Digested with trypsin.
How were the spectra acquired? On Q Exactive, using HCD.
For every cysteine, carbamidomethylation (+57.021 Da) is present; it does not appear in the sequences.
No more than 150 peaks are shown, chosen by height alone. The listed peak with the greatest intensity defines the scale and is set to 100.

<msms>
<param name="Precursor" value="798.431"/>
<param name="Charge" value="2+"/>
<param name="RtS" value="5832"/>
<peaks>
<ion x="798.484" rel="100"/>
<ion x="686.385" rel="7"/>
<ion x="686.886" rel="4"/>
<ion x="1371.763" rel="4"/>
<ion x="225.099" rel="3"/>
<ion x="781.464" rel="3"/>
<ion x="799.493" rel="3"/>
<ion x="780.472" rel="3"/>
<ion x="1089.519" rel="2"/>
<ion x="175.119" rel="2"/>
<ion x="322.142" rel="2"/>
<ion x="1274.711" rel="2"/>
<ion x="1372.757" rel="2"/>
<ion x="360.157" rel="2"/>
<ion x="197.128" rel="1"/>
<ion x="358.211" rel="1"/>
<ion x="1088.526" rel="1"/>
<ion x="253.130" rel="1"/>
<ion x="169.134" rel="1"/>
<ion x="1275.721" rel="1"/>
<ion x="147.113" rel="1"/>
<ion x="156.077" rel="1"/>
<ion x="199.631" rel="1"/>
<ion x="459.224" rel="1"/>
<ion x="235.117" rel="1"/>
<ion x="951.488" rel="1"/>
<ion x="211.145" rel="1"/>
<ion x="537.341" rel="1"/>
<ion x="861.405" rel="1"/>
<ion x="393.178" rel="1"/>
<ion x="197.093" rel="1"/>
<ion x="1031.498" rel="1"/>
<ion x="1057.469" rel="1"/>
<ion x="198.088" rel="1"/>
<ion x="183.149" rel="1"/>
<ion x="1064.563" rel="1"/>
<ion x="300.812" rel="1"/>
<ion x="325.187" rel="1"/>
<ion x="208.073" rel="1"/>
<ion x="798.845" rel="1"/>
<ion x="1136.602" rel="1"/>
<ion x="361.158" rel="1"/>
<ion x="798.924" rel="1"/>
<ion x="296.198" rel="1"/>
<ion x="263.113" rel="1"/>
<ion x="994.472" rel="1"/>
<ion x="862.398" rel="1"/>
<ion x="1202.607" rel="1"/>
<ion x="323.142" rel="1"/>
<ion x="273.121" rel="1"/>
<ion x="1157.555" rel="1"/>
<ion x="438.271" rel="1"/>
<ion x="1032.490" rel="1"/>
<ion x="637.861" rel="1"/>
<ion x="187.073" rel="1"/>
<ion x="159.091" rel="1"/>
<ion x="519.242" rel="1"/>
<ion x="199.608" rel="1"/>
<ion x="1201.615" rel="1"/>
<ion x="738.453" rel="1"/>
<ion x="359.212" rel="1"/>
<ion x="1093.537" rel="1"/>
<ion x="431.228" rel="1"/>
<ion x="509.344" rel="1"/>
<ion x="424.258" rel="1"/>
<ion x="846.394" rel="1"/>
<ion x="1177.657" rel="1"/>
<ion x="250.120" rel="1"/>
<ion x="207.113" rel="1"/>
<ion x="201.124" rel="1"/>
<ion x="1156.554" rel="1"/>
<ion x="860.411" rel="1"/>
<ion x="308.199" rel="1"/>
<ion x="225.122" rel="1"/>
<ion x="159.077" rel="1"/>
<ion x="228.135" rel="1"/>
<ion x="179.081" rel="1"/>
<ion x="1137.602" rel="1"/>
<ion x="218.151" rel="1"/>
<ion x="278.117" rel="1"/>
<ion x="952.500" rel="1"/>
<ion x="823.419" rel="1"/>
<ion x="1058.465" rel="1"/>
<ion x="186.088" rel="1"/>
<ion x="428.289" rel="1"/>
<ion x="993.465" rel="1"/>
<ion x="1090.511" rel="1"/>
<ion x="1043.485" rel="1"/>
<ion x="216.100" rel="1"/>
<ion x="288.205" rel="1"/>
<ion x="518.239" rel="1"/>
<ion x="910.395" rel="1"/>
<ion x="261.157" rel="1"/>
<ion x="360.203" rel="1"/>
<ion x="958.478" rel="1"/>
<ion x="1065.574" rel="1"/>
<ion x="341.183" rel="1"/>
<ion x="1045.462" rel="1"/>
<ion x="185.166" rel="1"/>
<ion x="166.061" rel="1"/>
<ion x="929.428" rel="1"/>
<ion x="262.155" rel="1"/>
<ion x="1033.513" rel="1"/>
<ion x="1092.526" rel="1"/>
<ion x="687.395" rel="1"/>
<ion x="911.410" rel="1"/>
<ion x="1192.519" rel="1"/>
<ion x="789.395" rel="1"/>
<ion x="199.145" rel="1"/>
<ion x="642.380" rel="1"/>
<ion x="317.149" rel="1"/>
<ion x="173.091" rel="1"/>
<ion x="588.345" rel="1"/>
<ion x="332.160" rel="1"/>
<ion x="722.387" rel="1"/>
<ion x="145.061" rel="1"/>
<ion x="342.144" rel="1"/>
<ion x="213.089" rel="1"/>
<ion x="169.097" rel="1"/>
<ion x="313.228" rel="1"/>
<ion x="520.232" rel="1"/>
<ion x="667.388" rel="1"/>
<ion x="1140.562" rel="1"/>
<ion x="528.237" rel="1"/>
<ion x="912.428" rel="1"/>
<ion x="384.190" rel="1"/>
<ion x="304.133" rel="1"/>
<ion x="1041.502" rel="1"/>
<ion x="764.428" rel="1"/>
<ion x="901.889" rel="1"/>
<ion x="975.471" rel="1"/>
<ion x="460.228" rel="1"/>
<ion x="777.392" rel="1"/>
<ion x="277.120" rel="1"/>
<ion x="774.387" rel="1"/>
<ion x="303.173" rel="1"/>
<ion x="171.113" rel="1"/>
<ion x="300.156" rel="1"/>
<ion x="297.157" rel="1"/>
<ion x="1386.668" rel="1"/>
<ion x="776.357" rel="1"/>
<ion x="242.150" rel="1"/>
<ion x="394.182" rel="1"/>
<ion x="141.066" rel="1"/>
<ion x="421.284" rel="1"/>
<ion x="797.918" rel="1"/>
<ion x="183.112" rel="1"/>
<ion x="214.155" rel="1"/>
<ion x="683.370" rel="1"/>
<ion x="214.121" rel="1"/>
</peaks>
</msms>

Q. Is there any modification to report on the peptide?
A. Modifications to report: none.

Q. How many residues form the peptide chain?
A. The peptide has 14 residues.

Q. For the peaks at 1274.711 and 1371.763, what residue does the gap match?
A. Gap 97.052: proline (P), residue mass 97.053.

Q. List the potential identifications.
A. SHPPLLQTEITGFR
Certainty: 99%
Lower-ranked matches: n/a

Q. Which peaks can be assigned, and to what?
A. y1+ = 175.119, b2+ = 225.099, int PPL = 308.199, int PPLL = 421.284, y11++ = 637.861, y12++ = 686.385, y12++ iso1 = 686.886, y6+ = 722.387, y8+ = 951.488, y10+ = 1177.657, y11+ = 1274.711, y11+ iso1 = 1275.721, y12+ = 1371.763, y12+ iso1 = 1372.757

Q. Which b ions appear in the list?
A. b2.

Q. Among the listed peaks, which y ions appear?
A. y1, y6, y8, y10, y11 and y12.

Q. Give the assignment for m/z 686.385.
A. Assignment for m/z 686.385: y12++, i.e. the last 12 residues (PPLLQTEITGFR), charge 2+.

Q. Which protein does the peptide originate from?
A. Receptor (chemosensory) transporter protein 4 (Rtp4, A0ABK0KWB4), residues 198 to 211.